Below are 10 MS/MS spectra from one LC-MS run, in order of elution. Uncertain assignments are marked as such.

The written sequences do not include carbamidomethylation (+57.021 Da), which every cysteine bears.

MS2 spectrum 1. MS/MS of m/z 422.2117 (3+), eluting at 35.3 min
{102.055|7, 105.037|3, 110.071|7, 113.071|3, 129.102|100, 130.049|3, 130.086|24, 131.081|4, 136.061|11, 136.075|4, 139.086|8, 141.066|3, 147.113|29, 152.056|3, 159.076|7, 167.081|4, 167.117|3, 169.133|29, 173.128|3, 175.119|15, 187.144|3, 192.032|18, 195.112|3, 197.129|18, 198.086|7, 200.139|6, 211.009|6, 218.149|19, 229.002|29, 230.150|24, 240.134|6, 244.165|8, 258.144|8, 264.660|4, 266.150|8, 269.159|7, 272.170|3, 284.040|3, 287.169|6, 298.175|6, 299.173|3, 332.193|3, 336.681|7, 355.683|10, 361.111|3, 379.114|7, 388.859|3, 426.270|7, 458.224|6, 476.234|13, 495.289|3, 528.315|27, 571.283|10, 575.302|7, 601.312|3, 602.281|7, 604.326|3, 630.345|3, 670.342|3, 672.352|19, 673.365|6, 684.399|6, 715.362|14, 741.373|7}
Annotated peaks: 147.113: y1 | 218.149: y2 | 476.234: y4 | 575.302: y5 | 672.352: y6 | 336.681: y6++ | 197.129: b2 | 298.175: b3 | 426.270: b4 | 129.102: y1-H2O | 130.086: y1-NH3 | 200.139: y2-H2O | 458.224: y4-H2O | 741.373: y7-H3PO4 | 495.289: b5-H3PO4 | 169.133: a2 | 102.055: imm E
Putative peptide: PVTKS[+79.9663]PVEEAK - confident
Theoretical neutral mass: 1263.6112 Da | Error: +1.6 ppm

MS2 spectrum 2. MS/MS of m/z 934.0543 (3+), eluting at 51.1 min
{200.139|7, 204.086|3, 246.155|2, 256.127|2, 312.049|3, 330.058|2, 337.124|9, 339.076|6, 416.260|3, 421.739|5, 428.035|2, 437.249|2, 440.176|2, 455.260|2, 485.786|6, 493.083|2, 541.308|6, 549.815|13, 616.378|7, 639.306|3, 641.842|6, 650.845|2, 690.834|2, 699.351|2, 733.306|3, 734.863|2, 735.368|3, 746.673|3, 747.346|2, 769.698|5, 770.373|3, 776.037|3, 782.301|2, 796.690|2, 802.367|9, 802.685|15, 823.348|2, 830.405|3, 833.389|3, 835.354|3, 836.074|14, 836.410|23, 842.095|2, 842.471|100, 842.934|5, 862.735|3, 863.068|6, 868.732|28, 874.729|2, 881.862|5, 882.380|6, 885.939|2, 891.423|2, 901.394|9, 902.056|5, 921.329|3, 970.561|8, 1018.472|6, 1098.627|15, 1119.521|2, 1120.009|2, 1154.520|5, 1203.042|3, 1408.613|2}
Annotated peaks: 246.155: y2 | 416.260: y4 | 616.378: y6 | 842.471: y8 | 421.739: y8++ | 970.561: y9 | 485.786: y9++ | 1098.627: y11 | 549.815: y11++ | 690.834: y13++ | 891.423: y17++ | 200.139: b2 | 455.260: b5 | 541.308: y11-NH3++ | 641.842: y13-H3PO4++ | 699.351: y14-H3PO4++ | 437.249: b5-H2O | 639.306: b7-H3PO4 | 921.329: b9-H3PO4 | 901.394: prec-H3PO4+++ | 256.127: internal APS
Putative peptide: KAPSAS[+79.9663]DS[+79.9663]DSKADS[+79.9663]DGAKPETVAVAR - likely / KAPS[+79.9663]ASDS[+79.9663]DSKADS[+79.9663]DGAKPETVAVAR - unlikely

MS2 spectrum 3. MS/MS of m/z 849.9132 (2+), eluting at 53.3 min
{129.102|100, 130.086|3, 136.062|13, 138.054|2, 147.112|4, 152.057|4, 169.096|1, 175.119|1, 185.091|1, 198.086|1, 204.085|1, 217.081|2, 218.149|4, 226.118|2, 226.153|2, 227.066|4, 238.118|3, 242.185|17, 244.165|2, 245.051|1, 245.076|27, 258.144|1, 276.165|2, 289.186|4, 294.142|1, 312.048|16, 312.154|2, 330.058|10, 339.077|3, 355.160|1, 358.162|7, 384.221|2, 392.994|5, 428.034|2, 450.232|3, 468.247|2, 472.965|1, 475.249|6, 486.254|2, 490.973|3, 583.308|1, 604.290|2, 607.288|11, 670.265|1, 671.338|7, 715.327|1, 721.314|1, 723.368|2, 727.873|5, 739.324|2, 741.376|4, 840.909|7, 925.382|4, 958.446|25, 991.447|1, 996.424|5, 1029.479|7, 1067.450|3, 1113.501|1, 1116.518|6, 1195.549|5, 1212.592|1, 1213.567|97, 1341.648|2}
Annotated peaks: 147.112: y1 | 218.149: y2 | 289.186: y3 | 475.249: y5 | 604.290: y6 | 958.446: y9 | 1029.479: y10 | 1116.518: y11 | 1213.567: y12 | 607.288: y12++ | 1341.648: y13 | 671.338: y13++ | 727.873: y14++ | 245.076: b2 | 358.162: b3 | 486.254: b4 | 583.308: b5 | 741.376: b7 | 129.102: y1-H2O | 130.086: y1-NH3 | 715.327: y7-NH3 | 1195.549: y12-H2O | 227.066: b2-H2O | 468.247: b4-H2O | 723.368: b7-H2O | 217.081: a2 | 840.909: prec-H2O++ | 169.096: internal AP | 185.091: internal PS | 226.153: internal KP | 242.185: internal LK | 355.160: internal PQ[+0.9840]Q | 384.221: internal KPSA | 670.265: internal PQ[+0.9840]QEGE
Putative peptide: EDLKPSAPQ[+0.9840]QEGEAAK - possible / EDLKPSAPQQ[+0.9840]EGEAAK - unlikely

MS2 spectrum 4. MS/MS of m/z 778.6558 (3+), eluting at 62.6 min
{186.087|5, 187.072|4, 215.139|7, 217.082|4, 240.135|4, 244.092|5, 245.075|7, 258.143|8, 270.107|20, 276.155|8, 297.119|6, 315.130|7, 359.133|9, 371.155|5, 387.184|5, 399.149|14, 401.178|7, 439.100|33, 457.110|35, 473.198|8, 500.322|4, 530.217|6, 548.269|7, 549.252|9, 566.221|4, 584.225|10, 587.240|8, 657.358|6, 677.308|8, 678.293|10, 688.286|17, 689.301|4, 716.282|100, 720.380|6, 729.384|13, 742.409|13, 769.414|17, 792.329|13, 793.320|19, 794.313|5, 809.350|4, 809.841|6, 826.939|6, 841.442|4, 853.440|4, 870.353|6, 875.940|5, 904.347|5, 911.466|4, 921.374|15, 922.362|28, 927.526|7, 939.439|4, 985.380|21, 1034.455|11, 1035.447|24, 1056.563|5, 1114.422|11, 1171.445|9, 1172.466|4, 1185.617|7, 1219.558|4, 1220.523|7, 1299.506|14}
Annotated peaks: 276.155: y2 | 549.252: y5 | 678.293: y6 | 793.320: y7 | 922.362: y8 | 1035.447: y9 | 1220.523: y11 | 809.841: y15++ | 401.178: b3 | 530.217: b4 | 587.240: b5 | 716.282: b6 | 870.353: b8 | 985.380: b9 | 1114.422: b10 | 1171.445: b11 | 1299.506: b12 | 258.143: y2-H2O | 387.184: y3-H2O | 904.347: y8-H2O | 688.286: a6 | 186.087: internal GQ | 187.072: internal EG | 217.082: internal SQ[+0.9840] | 245.075: internal ED | 270.107: internal PGD | 297.119: internal EGQ-H2O | 315.130: internal EGQ | 399.149: internal EPGD
Putative peptide: REDEGEPGDEGQLEDEGSQ[+0.9840]EK - probable
Theoretical neutral mass: 2332.9415 Da | Error: +1.7 ppm

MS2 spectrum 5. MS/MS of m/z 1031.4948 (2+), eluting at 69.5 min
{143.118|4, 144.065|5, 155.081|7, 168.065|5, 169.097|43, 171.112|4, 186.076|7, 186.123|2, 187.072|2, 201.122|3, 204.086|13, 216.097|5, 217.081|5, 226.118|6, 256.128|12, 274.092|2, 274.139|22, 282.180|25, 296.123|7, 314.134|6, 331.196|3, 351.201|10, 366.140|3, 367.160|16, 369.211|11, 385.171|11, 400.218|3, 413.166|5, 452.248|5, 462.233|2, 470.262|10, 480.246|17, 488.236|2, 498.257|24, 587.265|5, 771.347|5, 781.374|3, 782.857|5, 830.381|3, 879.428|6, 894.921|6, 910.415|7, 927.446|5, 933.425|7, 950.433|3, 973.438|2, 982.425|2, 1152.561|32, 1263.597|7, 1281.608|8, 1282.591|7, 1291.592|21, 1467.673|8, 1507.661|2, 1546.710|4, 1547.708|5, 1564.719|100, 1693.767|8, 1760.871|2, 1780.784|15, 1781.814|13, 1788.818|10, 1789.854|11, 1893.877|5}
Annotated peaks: 274.139: y3 | 587.265: y6 | 771.347: y8 | 927.446: y9 | 1152.561: y11 | 1281.608: y12 | 1467.673: y14 | 1564.719: y15 | 782.857: y15++ | 1693.767: y16 | 1780.784: y17 | 1893.877: y18 | 169.097: b2 | 282.180: b3 | 369.211: b4 | 498.257: b5 | 781.374: b8 | 910.415: b9 | 1788.818: b17 | 894.921: b17++ | 256.128: y3-H2O | 385.171: y4-H2O | 1263.597: y12-H2O | 1546.710: y15-H2O | 1547.708: y15-NH3 | 351.201: b4-H2O | 480.246: b5-H2O | 470.262: a5 | 155.081: internal PG | 187.072: internal GE | 201.122: internal LS | 217.081: internal SE | 226.118: internal PQ | 296.123: internal SEP-H2O | 314.134: internal SEP | 413.166: internal EPGE
Putative peptide: PALSEPGEEPQRPSPSEPGT - confident
Theoretical neutral mass: 2060.9651 Da | Error: +4.8 ppm

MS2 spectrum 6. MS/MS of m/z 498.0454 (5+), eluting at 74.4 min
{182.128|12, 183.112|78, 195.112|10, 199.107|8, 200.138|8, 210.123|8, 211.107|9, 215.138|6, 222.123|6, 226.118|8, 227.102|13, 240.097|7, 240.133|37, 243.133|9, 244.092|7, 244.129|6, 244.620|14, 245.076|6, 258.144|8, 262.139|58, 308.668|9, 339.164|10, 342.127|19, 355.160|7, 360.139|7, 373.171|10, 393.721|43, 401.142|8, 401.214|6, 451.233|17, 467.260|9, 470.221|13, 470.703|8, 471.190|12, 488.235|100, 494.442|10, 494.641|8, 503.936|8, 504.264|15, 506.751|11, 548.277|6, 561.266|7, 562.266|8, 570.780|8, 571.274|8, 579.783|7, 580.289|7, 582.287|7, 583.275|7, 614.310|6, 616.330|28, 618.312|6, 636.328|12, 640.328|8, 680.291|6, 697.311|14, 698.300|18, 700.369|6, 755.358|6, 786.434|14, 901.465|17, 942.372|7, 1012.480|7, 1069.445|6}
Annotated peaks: 262.139: y2 | 488.235: y4 | 244.620: y4++ | 616.330: y5 | 308.668: y5++ | 786.434: y7 | 393.721: y7++ | 901.465: y8 | 451.233: y8++ | 579.783: y10++ | 636.328: y11++ | 700.369: y12++ | 548.277: y14+++ | 244.129: y2-H2O | 373.171: y3-H2O | 470.221: y4-H2O | 1012.480: y9-NH3 | 506.751: y9-NH3++ | 570.780: y10-H2O++ | 571.274: y10-NH3++ | 210.123: b2-H2O | 211.107: b2-NH3 | 339.164: b3-H2O | 582.287: b5-H2O | 583.275: b5-NH3 | 697.311: b6-H2O | 698.300: b6-NH3 | 942.372: b8-NH3 | 471.190: b8-H2O++ | 1069.445: b9-H2O | 200.138: a2 | 494.442: prec-H2O^5 | 494.641: prec-NH3^5 | 199.107: internal PE-CO | 215.138: internal IE-CO | 227.102: internal PE | 240.133: internal EK-H2O | 243.133: internal IE | 244.092: internal DQ | 245.076: internal DE | 258.144: internal EK | 342.127: internal PED | 580.289: y10++ iso1
Putative peptide: QVEKN[+0.9840]DEDQKIEQDGIKPEDK - likely / QVEKNDEDQKIEQDGIKPEDK as its M+1 isotope - unlikely
Organism: Macaca mulatta

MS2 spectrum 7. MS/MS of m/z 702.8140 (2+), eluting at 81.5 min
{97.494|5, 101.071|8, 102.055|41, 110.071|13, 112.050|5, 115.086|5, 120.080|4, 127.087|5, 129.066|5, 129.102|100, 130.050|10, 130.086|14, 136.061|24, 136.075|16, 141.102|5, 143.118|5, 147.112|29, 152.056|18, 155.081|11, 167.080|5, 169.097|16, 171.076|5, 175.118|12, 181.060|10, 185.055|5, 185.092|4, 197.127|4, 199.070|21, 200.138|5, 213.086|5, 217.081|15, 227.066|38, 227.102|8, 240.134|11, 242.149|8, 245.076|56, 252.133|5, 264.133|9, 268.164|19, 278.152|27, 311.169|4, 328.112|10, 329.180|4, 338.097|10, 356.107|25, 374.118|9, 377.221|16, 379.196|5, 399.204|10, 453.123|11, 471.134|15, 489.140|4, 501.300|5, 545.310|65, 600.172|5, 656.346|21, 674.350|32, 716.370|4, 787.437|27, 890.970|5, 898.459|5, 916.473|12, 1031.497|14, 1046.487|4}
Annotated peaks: 147.112: y1 | 278.152: y2 | 377.221: y3 | 545.310: y5 | 674.350: y6 | 787.437: y7 | 916.473: y8 | 1031.497: y9 | 245.076: b2 | 374.118: b3 | 489.140: b4 | 129.102: y1-H2O | 130.086: y1-NH3 | 656.346: y6-H2O | 227.066: b2-H2O | 356.107: b3-H2O | 471.134: b4-H2O | 600.172: b5-H2O | 102.055: a1 | 217.081: a2 | 141.102: internal PA-CO | 169.097: internal PA | 227.102: internal EP | 268.164: internal PAV | 399.204: internal PAVM
Putative peptide: EDEDEIEPAVMK - confident
Theoretical neutral mass: 1403.6126 Da | Error: +0.6 ppm

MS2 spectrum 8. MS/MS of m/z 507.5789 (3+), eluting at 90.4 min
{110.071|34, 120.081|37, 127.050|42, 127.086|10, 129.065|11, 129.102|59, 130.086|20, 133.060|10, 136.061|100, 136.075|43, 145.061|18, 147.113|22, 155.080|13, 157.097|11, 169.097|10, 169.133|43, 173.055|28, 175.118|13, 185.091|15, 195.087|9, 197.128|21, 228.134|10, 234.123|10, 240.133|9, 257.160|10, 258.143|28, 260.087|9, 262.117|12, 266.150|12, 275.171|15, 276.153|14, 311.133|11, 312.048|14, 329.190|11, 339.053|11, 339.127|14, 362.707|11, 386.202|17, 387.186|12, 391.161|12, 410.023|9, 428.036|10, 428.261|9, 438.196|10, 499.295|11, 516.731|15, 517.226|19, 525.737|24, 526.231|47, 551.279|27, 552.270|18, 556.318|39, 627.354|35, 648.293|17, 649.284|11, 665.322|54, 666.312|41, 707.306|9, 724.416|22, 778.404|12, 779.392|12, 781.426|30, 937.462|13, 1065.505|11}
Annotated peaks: 147.113: y1 | 275.171: y2 | 551.279: y4 | 666.312: y5 | 779.392: y6 | 937.462: y8 | 173.055: b2 | 260.087: b3 | 129.102: y1-H2O | 130.086: y1-NH3 | 257.160: y2-H2O | 258.143: y2-NH3 | 386.202: y3-H2O | 387.186: y3-NH3 | 648.293: y5-H2O | 649.284: y5-NH3 | 339.127: b4-H2O | 438.196: b5-H2O | 145.061: a2 | 120.081: imm F
Putative peptide: GDSPVQGTIN[+0.9840]FEQK - probable
Theoretical neutral mass: 1519.7155 Da | Error: -0.4 ppm | Organism: Macaca mulatta

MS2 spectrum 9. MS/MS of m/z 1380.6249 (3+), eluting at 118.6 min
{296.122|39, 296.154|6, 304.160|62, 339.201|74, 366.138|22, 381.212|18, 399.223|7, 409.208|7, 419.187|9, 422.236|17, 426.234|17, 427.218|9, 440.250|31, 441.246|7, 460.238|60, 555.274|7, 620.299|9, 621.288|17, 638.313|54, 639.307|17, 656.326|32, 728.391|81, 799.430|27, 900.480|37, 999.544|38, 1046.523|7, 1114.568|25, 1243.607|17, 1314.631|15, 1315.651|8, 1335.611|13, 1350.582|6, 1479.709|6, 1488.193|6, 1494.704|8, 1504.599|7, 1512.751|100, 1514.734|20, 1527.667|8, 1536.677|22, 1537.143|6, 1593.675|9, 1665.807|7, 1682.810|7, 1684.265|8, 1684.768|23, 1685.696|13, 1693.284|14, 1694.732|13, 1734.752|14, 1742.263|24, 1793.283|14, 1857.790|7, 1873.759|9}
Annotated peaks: 304.160: y2 | 419.187: y3 | 728.391: y6 | 799.430: y7 | 900.480: y8 | 999.544: y9 | 1114.568: y10 | 1243.607: y11 | 1314.631: y12 | 1512.751: y14 | 1593.675: y30++ | 1742.263: y33++ | 427.218: b4 | 555.274: b5 | 656.326: b6 | 1682.810: y16-H3PO4 | 1527.667: y29-NH3++ | 1693.284: y33-H3PO4++ | 296.122: b3-H2O | 409.208: b4-H2O | 638.313: b6-H2O | 1504.599: b29-NH3++ | 399.223: a4 | 339.201: internal PLQ | 426.234: internal SPLQ | 440.250: internal PLQT
Putative peptide: ESPLQTPAEDGSEELGSETSDAKST[+79.9663]PTAEDVTAPLVDER as its M+1 isotope - possible / ESPLQTPAEDGSEELGSETSDAKS[+79.9663]TPTAEDVTAPLVDER as its M+1 isotope - unlikely / ESPLQTPAEDGS[+79.9663]EELGSETSDAKSTPTAEDVTAPLVDER as its M+1 isotope - unlikely / ESPLQTPAEDGSEELGSETS[+79.9663]DAKSTPTAEDVTAPLVDER as its M+1 isotope - unlikely

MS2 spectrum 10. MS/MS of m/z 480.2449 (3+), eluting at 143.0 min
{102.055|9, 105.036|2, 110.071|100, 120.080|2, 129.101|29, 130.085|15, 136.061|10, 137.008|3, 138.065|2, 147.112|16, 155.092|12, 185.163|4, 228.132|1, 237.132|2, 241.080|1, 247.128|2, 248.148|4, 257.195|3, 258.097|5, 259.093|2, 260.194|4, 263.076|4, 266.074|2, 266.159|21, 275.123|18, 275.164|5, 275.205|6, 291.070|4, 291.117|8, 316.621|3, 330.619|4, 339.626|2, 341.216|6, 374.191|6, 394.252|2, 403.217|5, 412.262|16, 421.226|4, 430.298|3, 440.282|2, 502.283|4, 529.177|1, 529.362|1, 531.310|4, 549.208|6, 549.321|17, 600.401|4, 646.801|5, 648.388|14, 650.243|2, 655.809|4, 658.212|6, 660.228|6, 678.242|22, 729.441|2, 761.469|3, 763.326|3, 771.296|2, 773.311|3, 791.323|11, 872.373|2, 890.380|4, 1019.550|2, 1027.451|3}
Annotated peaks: 147.112: y1 | 275.205: y2 | 412.262: y3 | 549.321: y4 | 275.164: y4++ | 648.388: y5 | 761.469: y6 | 1019.550: y8 | 291.117: b2 | 678.242: b5 | 339.626: b5++ | 791.323: b6 | 1027.451: b8 | 646.801: b10++ | 129.101: y1-H2O | 130.085: y1-NH3 | 257.195: y2-H2O | 394.252: y3-H2O | 531.310: y4-H2O | 660.228: b5-H2O | 330.619: b5-H2O++ | 773.311: b6-H2O | 872.373: b7-H2O | 650.243: a5 | 763.326: a6 | 237.132: internal VH | 247.128: internal HH-CO | 266.159: internal HK | 275.123: internal HH | 374.191: internal VHH | 403.217: internal HHK | 502.283: internal VHHK | 102.055: imm E | 110.071: imm H
Putative peptide: HH[+15.9949]EEEIVHHKK - unlikely / H[+15.9949]HEEEIVHHKK - unlikely

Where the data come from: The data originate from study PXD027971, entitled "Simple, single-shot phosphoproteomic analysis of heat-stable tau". The study's record names Macaca mulatta and Rattus norvegicus. Experimental condition: material: dorsolateral prefrontal cortex; time: 19.5 years of age; age group: aged, low tau phosphorylation; extract: heat-stable fraction, TiO2 phosphopeptide enrichment. Proteolysis was carried out with trypsin. Instrument | Q Exactive.